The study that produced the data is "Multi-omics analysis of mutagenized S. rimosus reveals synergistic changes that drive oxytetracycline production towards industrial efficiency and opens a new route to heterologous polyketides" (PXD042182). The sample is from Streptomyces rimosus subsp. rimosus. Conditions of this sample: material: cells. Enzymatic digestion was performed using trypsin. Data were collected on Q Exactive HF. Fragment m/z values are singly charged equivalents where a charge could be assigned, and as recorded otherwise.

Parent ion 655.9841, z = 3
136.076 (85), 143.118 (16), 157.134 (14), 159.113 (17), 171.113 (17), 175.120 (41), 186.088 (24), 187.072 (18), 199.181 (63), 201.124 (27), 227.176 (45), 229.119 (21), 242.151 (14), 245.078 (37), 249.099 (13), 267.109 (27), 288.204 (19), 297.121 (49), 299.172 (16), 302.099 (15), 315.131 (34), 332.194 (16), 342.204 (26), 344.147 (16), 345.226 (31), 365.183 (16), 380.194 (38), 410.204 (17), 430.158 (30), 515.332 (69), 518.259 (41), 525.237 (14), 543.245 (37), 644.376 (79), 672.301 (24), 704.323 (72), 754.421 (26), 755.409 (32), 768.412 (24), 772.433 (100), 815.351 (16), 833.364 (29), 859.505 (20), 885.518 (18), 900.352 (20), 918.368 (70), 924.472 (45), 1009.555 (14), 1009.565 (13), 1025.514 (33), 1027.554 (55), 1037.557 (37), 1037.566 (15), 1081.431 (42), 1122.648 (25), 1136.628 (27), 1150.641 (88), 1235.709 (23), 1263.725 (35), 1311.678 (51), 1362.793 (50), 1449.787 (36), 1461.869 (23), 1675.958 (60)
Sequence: EHLYEMDYLQEGIGLR 99%
Modified residues: none; Molecular formula: C87H132N22O28S; Calculated mass: 1964.9302 Da; Error: +0.1 ppm; Explained intensity: 38%; Backbone bonds with an ion: 11 of 15; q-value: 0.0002; Source protein: Protein translocase subunit SecA (secA, A0ABY3Z7G9); Residues: 786-801; Taxon: Streptomyces rimosus; Precursor neutral mass: 1964.930 Da
Marked peaks: Y immonium (136.076), y1 (175.120), b2-H2O (249.099), b2 (267.109), y2 (288.204), internal QEG-H2O (297.121), internal QEG (315.131), y3 (345.226), b3 (380.194), y5 (515.332), y6 (644.376), b5 (672.301), y7-H2O (754.421), y7-NH3 (755.409), y7 (772.433), y8 (885.518), b7-H2O (900.352), b7 (918.368), b8 (1081.431)